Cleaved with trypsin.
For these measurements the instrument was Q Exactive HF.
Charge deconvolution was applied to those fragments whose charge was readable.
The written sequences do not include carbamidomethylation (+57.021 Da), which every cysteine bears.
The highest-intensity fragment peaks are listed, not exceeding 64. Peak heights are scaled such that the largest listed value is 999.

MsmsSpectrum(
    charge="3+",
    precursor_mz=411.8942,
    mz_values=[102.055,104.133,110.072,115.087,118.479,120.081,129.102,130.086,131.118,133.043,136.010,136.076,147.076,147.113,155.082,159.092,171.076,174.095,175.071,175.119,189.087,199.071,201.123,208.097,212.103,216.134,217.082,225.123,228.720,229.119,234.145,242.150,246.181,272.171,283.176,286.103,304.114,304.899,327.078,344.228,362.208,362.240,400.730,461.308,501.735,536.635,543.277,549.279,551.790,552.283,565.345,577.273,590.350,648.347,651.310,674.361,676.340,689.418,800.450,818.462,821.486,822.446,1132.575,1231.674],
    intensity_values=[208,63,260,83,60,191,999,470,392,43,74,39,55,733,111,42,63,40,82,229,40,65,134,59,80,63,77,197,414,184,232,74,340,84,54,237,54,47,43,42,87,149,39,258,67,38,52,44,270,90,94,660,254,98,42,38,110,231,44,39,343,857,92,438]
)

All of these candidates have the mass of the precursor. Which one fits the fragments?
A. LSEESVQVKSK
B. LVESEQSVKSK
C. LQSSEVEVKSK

Answer: C
b and y ions with a match: 5 for A, 4 for B and 8 for C.

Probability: 99%
Peak labels:
m/z 147.113: y1
m/z 234.145: y2
m/z 362.240: y3
m/z 461.308: y4
m/z 590.350: y5
m/z 689.418: y6
m/z 818.462: y7
m/z 242.150: b2
m/z 129.102: y1-H2O
m/z 130.086: y1-NH3
m/z 216.134: y2-H2O
m/z 344.228: y3-H2O
m/z 800.450: y7-H2O
m/z 400.730: y7-H2O^2
m/z 551.790: y10-H2O^2
m/z 552.283: y10-NH3^2
m/z 225.123: b2-NH3
m/z 286.103: internal SSE-H2O
m/z 304.114: internal SSE
m/z 102.055: immonium E